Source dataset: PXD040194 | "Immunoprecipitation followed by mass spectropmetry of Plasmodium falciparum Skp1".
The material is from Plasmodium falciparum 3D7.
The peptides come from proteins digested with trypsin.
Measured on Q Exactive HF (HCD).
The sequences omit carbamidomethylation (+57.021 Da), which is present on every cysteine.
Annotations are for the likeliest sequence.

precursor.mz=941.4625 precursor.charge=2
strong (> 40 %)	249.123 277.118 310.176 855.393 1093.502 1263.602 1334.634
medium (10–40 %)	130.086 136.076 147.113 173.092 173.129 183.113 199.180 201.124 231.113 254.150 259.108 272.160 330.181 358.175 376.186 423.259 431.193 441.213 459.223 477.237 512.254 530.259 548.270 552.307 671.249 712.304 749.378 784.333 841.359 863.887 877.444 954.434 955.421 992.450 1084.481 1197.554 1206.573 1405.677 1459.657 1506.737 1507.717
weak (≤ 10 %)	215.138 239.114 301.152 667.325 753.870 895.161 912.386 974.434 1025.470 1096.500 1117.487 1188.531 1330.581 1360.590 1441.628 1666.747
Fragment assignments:
mz,ion
147.113,y1
310.176,y2
423.259,y3
552.307,y4
667.325,y5
855.393,y7
992.450,y8
1093.502,y9
1206.573,y10
1263.602,y11
1334.634,y12
1405.677,y13
1506.737,y14
753.870,y14^2+
277.118,b2
376.186,b3
477.237,b4
548.270,b5
1459.657,b14
130.086,y1-17
974.434,y8-18
259.108,b2-18
358.175,b3-18
459.223,b4-18
530.259,b5-18
1197.554,b12-18
1441.628,b14-18
249.123,a2
173.092,int TA
173.129,int VT-28
183.113,int VT-18
201.124,int VT
215.138,int IT
239.114,int TH
254.150,int VTA-18
272.160,int VTA
301.152,int TAAG
136.076,imm Y
Sequence: EFVTAAGITHGMDELYK (confidence 99%)
Matched intensity: 75%
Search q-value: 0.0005
From protein: Green fluorescent protein (GFP, P42212)
Location: 222-238
Cleavage: one end was not made by the enzyme
Order taken from the database: E1-F2, G11-M12